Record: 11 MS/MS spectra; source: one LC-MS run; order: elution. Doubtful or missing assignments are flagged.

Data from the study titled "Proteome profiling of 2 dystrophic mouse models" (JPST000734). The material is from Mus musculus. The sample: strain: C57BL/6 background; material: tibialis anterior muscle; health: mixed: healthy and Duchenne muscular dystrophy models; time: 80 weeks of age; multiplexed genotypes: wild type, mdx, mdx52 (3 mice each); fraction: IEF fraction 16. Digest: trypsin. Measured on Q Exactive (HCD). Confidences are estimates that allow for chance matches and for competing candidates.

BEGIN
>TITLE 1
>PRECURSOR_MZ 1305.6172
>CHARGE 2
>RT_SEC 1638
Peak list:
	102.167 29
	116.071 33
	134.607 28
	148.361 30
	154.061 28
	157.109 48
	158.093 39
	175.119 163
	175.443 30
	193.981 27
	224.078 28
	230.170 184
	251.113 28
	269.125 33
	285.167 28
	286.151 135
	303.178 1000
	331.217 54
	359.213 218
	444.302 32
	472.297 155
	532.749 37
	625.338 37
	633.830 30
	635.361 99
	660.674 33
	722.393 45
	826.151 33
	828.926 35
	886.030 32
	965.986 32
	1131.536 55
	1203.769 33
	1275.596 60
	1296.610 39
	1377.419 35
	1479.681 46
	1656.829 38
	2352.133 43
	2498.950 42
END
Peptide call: (+229.16)-ELYSPSGERDDAGQVSPSSDQR at M+1 (90%)
PTMs: a TMT 6/10/11-plex tag on the N-terminus
Calculated mass: 2608.2204 Da
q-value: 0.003
What each peak is: y1 175.119; y2 303.178; y11 1131.536; b1 359.213; b2 472.297; b3 635.361; b4 722.393; y1-18 157.109; y1-17 158.093; y2-18 285.167; y2-17 286.151; a1 331.217; a2 444.302; p-17^2 1296.610; cleaved tag 230.170

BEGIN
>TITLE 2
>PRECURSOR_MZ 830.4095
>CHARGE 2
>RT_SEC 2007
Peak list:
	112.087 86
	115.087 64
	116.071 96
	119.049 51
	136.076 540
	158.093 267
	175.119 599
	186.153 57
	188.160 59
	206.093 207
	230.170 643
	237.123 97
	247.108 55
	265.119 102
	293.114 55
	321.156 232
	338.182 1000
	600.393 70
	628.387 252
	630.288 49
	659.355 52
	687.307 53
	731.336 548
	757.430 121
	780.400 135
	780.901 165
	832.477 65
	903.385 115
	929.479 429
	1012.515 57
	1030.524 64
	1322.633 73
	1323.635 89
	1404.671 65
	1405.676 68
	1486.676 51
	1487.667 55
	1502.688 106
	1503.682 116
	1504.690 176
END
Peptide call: (+229.16)-GLK(+100.02)EGDTYEYR (90%)
PTMs: a TMT 6/10/11-plex tag on the N-terminus and succinylation on K3
Calculated mass: 1658.7991 Da
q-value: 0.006
What each peak is: y1 175.119; y2 338.182; y4 630.288; y5 731.336; y7 903.385; b3 628.387; b4 757.430; b6 929.479; b7 1030.524; b9 1322.633; y1-17 158.093; y2-17 321.156; b7-18 1012.515; a3 600.393; int(TY-28) 237.123; int(TY-18) 247.108; int(TY) 265.119; int(YE) 293.114; imm R-17 112.087; imm Y 136.076; cleaved tag 230.170; b9 isotope 1323.635

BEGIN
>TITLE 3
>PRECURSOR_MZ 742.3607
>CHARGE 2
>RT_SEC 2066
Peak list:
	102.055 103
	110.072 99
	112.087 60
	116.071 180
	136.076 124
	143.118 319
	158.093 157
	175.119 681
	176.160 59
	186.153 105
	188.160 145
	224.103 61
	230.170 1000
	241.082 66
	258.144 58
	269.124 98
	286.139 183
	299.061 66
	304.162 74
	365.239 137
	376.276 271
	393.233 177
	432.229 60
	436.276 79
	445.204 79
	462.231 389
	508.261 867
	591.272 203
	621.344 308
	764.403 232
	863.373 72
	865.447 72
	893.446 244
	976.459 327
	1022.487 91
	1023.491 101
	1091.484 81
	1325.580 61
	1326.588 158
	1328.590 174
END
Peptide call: (+229.16)-YDIE(+14.02)EEGTER (90%)
PTMs: a TMT 6/10/11-plex tag on the N-terminus and methylation on E4
Calculated mass: 1482.7041 Da
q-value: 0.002
What each peak is: y1 175.119; y2 304.162; y4 462.231; y5 591.272; y7 863.373; y8 976.459; y9 1091.484; b1 393.233; b2 508.261; b3 621.344; b4 764.403; b5 893.446; b6 1022.487; y1-17 158.093; y4-17 445.204; a1 365.239; a5 865.447; imm E 102.055; imm R-17 112.087; imm Y 136.076; cleaved tag 230.170; b6 isotope 1023.491

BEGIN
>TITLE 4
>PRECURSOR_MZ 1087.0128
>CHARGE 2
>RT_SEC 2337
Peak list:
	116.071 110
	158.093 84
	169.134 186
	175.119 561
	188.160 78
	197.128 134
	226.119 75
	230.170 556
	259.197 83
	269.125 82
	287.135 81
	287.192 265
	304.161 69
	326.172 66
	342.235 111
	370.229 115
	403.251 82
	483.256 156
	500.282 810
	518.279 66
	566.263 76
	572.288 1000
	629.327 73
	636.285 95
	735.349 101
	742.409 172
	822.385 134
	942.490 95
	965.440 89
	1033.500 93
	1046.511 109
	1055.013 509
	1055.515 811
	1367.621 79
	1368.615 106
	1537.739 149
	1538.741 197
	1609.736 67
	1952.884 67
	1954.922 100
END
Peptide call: (+229.16)-GM(+15.99)SDYSE(+14.02)TTAEIEPVER (75%) or (+229.16)-GM(+15.99)SDYSETTAE(+14.02)IEPVER (5%)
What each peak is (top candidate): y1 175.119; y2 304.161; y4 500.282; y5 629.327; y6 742.409; y8 942.490; y13 1537.739; b1 287.192; b4 636.285; y1-17 158.093; y2-17 287.135; y4-17 483.256; b2-64 370.229; b4-64 572.288; b5-64 735.349; b6-64 822.385; b7-64 965.440; b11-64 1367.621; b13-64 1609.736; a1 259.197; p-64^2 1055.013; int(EPV) 326.172; cleaved tag 230.170; p-64^2 isotope 1055.515; b11-64 isotope 1368.615; y13 isotope 1538.741

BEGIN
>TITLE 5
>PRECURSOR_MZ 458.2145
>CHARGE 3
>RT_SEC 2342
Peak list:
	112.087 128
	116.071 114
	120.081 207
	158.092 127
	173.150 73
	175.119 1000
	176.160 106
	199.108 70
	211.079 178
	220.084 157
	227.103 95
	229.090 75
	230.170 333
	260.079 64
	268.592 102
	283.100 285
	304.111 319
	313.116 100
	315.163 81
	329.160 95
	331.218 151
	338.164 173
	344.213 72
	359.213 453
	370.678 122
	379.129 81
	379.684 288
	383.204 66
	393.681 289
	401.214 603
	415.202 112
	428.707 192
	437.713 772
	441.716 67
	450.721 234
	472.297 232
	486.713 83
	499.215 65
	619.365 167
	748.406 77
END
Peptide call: (+229.16)-ELFEADPER, carrying a calcium ion in place of two protons (+37.947 Da) at an undetermined site (90%)
What each peak is: y1 175.119; y3 401.214; y5^2 313.116; b1 359.213; b2 472.297; b3 619.365; b4 748.406; y1-17 158.092; y3-18 383.204; y4-18^2 268.592; y5-18^2 304.111; a1 331.218; int(PE-28) 199.108; int(PE) 227.103; imm R-17 112.087; imm F 120.081; cleaved tag 230.170

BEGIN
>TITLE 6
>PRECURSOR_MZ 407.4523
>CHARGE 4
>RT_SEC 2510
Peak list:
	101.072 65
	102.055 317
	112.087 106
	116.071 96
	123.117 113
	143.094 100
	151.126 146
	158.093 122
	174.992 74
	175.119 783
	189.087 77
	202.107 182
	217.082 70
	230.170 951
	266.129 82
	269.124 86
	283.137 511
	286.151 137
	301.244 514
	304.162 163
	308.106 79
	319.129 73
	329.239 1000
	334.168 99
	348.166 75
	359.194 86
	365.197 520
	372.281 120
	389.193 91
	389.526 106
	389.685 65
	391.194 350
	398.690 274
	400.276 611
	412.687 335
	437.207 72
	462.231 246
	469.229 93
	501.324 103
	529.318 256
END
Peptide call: (+229.16)-VAEQELLDASER with a calcium ion in place of two protons (+37.947 Da) (unlocalised) (90%)
What each peak is: y1 175.119; y2 304.162; y3 391.194; y4 462.231; y5^2 308.106; b1 329.239; b2 400.276; b3 529.318; y1-17 158.093; y2-18 286.151; a1 301.244; a2 372.281; a3 501.324; int(SE-28) 189.087; int(SE) 217.082; imm Q 101.072; imm E 102.055; imm R-17 112.087; cleaved tag 230.170

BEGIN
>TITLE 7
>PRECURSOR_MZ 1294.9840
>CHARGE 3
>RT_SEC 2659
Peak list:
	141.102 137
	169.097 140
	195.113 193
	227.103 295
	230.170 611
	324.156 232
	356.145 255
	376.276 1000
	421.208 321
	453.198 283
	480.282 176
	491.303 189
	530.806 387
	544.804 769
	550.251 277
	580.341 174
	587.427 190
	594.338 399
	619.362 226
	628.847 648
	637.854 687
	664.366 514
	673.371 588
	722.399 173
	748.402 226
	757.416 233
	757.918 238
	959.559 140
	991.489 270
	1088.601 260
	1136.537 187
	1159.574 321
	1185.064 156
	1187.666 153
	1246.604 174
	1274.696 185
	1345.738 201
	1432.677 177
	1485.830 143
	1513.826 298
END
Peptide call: (+229.16)-K(+229.16)EENEVSAPAPPPEEWSLGESPAGGEEQDK(+229.16) at M+2 (99%)
PTMs: a TMT 6/10/11-plex tag on the N-terminus, a TMT 6/10/11-plex tag on K1 and a TMT 6/10/11-plex tag on K30
Calculated mass: 3879.9259 Da
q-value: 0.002
What each peak is: y1 376.276; y2 491.303; y3 619.362; y4 748.402; y7 991.489; y9 1159.574; y10 1246.604; y12 1432.677; b1 587.427; b4 959.559; b4^2 480.282; b5 1088.601; b5^2 544.804; b6 1187.666; b6^2 594.338; b7 1274.696; b7^2 637.854; b8 1345.738; b8^2 673.371; b10 1513.826; b10^2 757.416; b7-18^2 628.847; b8-18^2 664.366; a10 1485.830; int(AP-28) 141.102; int(AP) 169.097; int(PP) 195.113; int(PE) 227.103; int(PPE) 324.156; int(PEE) 356.145; int(PPPE) 421.208; int(PPEE) 453.198; int(PPPEE) 550.251; cleaved tag 230.170; b10^2 isotope 757.918

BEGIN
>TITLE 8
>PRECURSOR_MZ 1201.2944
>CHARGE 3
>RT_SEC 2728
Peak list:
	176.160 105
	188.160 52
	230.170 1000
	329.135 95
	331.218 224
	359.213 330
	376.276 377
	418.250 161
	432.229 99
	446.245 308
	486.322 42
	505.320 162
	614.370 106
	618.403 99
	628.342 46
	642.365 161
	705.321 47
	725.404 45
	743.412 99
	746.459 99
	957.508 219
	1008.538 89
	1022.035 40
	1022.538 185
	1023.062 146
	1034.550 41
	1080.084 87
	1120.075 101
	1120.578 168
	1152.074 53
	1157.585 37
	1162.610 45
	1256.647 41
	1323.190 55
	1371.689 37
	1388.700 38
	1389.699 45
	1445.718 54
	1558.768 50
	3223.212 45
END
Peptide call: (+229.16)-ESPVTVDAEVADDK(+229.16)QLGPEGAC(+57.02)QQLEK(+229.16) at M+1 (85%) or (+229.16)-ESPVTVDAEVADDK(+229.16)Q(+0.98)LGPEGAC(+57.02)QQLEK(+229.16) (15%)
PTMs: a TMT 6/10/11-plex tag on the N-terminus, a TMT 6/10/11-plex tag on K14, carbamidomethylation on C22 and a TMT 6/10/11-plex tag on K27
Calculated mass: 3599.8597 Da
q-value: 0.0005
What each peak is (top candidate): y1 376.276; y2 505.320; y3 618.403; y4 746.459; y6 1034.550; y8 1162.610; y10 1388.700; y11 1445.718; y15^2 1080.084; b1 359.213; b2 446.245; b4 642.365; b5 743.412; b7 957.508; b9 1157.585; b10 1256.647; b15^2 1022.035; y10-17 1371.689; b5-18 725.404; a1 331.218; a2 418.250; a4 614.370; int(K(+229.16)Q) 486.322; cleaved tag 230.170; b15^2 isotope 1022.538; y10 isotope 1389.699

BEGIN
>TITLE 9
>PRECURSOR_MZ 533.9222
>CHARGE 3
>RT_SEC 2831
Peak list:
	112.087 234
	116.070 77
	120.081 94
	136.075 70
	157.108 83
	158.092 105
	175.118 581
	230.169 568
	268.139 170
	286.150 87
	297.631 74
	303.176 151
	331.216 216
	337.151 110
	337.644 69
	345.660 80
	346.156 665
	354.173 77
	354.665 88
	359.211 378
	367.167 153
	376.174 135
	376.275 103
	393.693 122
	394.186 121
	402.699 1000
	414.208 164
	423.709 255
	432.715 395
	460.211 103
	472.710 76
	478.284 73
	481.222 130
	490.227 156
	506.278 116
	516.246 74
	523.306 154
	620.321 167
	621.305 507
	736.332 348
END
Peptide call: (+229.16)-EFDDLPLAEQR and a calcium ion in place of two protons (+37.947 Da), position not fixed by the fragments (90%)
What each peak is: y1 175.118; y2 303.176; y6^2 376.174; y7^2 432.715; y8^2 490.227; b1 359.211; b2 506.278; b3 621.305; b4 736.332; y1-18 157.108; y1-17 158.092; y2-17 286.150; y6-18^2 367.167; y7-18^2 423.709; y8-18^2 481.222; a1 331.216; a2 478.284; imm R-17 112.087; imm F 120.081; cleaved tag 230.169

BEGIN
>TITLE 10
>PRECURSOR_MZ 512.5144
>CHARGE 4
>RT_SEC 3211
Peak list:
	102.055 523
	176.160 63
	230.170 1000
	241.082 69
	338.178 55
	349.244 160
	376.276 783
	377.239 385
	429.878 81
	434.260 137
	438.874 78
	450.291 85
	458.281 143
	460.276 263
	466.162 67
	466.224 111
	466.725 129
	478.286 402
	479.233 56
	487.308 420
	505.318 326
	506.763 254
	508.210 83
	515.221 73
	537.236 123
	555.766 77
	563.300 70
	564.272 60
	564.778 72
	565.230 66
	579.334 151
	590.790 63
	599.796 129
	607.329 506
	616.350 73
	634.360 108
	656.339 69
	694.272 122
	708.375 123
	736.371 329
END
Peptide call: (+229.16)-FTEELADLQVEEK(+229.16) with a calcium ion in place of two protons (+37.947 Da) (unlocalised) (90%)
What each peak is: y1 376.276; y2 505.318; y3 634.360; y7^2 564.272; y8^2 599.796; y9^2 656.339; b1 377.239; b2 478.286; b3 607.329; b4 736.371; y2-18 487.308; y3-18 616.350; y7-17^2 555.766; y8-18^2 590.790; b2-18 460.276; a1 349.244; a2 450.291; a3 579.334; a4 708.375; int(AD(+37.95)LQ) 466.162; imm E 102.055; cleaved tag 230.170; y7^2 isotope 564.778

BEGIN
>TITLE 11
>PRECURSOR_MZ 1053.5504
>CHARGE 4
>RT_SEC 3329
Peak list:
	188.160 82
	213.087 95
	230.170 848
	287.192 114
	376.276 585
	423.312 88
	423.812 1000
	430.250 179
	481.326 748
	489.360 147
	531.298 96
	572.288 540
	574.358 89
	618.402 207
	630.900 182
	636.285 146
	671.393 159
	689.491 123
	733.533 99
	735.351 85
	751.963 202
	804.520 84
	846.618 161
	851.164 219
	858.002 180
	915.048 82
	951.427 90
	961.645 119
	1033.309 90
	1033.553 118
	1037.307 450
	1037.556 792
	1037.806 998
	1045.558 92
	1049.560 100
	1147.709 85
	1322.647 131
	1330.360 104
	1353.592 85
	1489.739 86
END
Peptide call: (+229.16)-GM(+15.99)SDYSETTAEIEPVERLEIPDLELADDLK(+229.16)K(+229.16) at M+1 (90%)
PTMs: a TMT 6/10/11-plex tag on the N-terminus, oxidation on M2, a TMT 6/10/11-plex tag on K30 and a TMT 6/10/11-plex tag on K31
Calculated mass: 4209.1859 Da
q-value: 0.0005
What each peak is: y1 376.276; y2 733.533; y3 846.618; y3^2 423.812; y4 961.645; y4^2 481.326; y6 1147.709; y6^2 574.358; y7^2 630.900; y9^2 751.963; y11^2 858.002; y18^3 851.164; b1 287.192; b4 636.285; b4-64 572.288; b5-64 735.351; b7-64 951.427; b11-64 1353.592; p-64^4 1037.307; cleaved tag 230.170; p-64^4 isotope 1037.556; p-64^4 2nd isotope 1037.806